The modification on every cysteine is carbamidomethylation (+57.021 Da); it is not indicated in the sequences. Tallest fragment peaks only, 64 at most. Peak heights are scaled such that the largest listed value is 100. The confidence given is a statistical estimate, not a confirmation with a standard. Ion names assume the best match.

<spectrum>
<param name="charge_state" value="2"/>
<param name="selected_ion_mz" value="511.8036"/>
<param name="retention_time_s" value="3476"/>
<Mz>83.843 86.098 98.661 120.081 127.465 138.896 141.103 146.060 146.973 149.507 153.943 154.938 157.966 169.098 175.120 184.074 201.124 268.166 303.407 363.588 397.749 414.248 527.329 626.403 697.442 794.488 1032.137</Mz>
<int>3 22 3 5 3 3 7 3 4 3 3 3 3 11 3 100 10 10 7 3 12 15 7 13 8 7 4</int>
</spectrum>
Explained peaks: 175.120 is y1, 414.248 is y4, 527.329 is y5, 626.403 is y6, 697.442 is y7, 794.488 is y8, 397.749 is y8(2+), 201.124 is a2, 268.166 is PAV internal, 86.098 is Imm-L/I
Peptide candidates:
#1 DIPAVLPAAR, probability 99%
Mods: none
Molecular formula: C46H79N13O13
Precursor error: +0.6 ppm
Bonds covered: 6 of 9
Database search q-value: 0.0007
Protein: Protein YIPF3 (Yipf3, Q3UDR8)
Position in protein: 318-327
Species: Mus musculus
Neutral mass: 1021.593 Da

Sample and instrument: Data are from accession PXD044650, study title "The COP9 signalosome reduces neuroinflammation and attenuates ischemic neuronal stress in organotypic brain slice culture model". The origin of the sample is Mus musculus. The peptides come from proteins digested with trypsin. The peptides were measured on Q Exactive HF.